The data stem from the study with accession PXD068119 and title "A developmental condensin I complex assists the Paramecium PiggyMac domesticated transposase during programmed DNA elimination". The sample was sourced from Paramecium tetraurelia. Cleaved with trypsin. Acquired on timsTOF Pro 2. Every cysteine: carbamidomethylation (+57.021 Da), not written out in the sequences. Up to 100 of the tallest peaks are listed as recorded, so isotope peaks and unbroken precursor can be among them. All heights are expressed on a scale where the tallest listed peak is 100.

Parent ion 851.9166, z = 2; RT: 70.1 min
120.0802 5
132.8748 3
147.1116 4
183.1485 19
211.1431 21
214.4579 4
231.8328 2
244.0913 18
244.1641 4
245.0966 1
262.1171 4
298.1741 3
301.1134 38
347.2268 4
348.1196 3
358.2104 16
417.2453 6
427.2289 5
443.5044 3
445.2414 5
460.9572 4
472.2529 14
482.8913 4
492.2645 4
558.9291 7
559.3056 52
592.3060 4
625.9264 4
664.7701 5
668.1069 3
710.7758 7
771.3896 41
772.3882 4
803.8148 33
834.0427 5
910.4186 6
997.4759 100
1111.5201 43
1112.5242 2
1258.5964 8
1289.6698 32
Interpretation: FSPLFNPEPDPDSLK
Confidence: 99%
Chemical formula: C79H115N17O25
Monoisotopic mass: 1701.8250 Da
Mass error: -3.7 ppm
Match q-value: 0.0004
Neutral mass: 1701.819 Da
Residues the ladder does not order: F1-L4, P7-E8, P9-D10, P11-D12, S13-L14
Matched peaks: 120.0802 (imm F), 147.1116 (y1+), 183.1485 (internal PL-CO), 211.1431 (internal PL), 262.1171 (internal FN), 298.1741 (internal SPL), 347.2268 (y3+), 358.2104 (internal PLF), 417.2453 (a4+), 427.2289 (b4-H2O+), 445.2414 (b4+), 472.2529 (internal PLFN), 559.3056 (y5+), 592.3060 (b5+), 771.3896 (y7+), 772.3882 (y7+ M+1), 997.4759 (y9+), 1111.5201 (y10+), 1112.5242 (y10+ M+1), 1258.5964 (y11+)